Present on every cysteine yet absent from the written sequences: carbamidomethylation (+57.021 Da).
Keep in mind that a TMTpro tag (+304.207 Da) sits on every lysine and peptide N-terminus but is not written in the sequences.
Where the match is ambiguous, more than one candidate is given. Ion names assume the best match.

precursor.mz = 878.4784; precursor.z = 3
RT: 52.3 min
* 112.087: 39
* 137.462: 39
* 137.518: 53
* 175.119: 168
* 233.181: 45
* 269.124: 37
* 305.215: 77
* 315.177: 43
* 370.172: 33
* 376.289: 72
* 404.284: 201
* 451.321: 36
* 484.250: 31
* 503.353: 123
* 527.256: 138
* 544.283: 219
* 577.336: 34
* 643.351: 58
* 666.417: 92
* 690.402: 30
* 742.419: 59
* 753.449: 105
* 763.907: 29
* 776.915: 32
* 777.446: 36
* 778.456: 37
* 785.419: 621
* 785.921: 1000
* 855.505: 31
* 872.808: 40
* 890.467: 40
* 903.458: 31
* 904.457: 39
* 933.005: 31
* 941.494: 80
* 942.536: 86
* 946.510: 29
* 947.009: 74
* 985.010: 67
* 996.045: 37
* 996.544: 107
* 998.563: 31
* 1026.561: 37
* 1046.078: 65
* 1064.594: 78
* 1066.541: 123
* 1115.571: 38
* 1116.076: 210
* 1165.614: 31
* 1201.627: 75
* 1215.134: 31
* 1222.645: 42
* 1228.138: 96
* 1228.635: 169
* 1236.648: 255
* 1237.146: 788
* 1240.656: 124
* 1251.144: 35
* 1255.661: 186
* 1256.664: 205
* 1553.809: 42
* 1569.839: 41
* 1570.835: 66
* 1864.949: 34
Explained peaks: 175.119 is y1 +R | 544.283 is y5 | 643.351 is y6 +V | 742.419 is y7 +V | 855.505 is y8 +I | 942.536 is y9 +S | 1255.661 is y12 +PSE | 1569.839 is y15 +GTR | 785.419 is y15^2+ | 1115.571 is y21^2+ | 404.284 is b1 +V | 503.353 is b2 +V | 666.417 is b3 +Y | 753.449 is b4 +S | 1064.594 is b7 +PVD | 1222.645 is b9 +GT | 946.510 is b15^2+ | 996.045 is b16^2+ +V | 527.256 is y5-17 | 776.915 is y15-17^2+ | 376.289 is a1 | 872.808 is p-17^3+ | 269.124 is internal PGN | 315.177 is internal GTR | 370.172 is internal PGNT | 112.087 is R-17 immonium | 305.215 is cleaved tag | 785.921 is y15^2+ isotope | 1256.664 is y12 isotope | 1570.835 is y15 isotope
Best match: VVYSPVDGTRPSESIVVPGNTR (prob. 0.99)
Mods: only the fixed ones | Mass error: -0.4 ppm | Intensity explained: 57% | Backbone bonds with an ion: 13 of 21 | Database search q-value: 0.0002 | Source protein: Collagen alpha-1(XII) chain (COL12A1, Q99715) | Protein positions: 1966-1987 | Order not shown by the fragments: P5-D7, G8-T9, P11-E13, P18-T21

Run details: Organism: Homo sapiens. The sample: material: cells. The digestion used trypsin. The fragments were produced by HCD.